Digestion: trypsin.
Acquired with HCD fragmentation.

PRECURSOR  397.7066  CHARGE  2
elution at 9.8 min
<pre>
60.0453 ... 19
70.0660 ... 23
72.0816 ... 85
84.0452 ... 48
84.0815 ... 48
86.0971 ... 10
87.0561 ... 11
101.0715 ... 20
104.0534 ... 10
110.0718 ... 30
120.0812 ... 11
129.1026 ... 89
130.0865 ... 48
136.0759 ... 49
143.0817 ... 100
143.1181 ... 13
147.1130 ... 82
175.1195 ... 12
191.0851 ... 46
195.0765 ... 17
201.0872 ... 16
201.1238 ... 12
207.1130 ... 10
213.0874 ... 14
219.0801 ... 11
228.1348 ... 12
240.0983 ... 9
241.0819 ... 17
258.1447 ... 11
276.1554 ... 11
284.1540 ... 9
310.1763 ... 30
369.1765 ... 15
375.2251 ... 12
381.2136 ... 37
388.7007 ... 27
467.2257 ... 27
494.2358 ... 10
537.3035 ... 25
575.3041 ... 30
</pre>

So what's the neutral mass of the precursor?
793.399 Da, found by subtracting 1.00728 from the m/z and multiplying the difference by 2.

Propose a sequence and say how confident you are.
  QEGVAYK | almost certain

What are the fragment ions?
imm. V	72.0816
imm. E-H2O	84.0452
imm. K-NH3	84.0815
a1	101.0715
y1-H2O	129.1026
y1-NH3	130.0865
imm. Y	136.0759
y1	147.1130
GVA internal	228.1348
b2-H2O	240.0983
b2-NH3	241.0819
y2	310.1763
y3	381.2136
precursor-H2O^2+	388.7007
b5-H2O	467.2257
y5	537.3035

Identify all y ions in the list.
y1, y2, y3 and y5.

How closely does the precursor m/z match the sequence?
The calculated m/z is 397.7058, so the error is +2.0 ppm.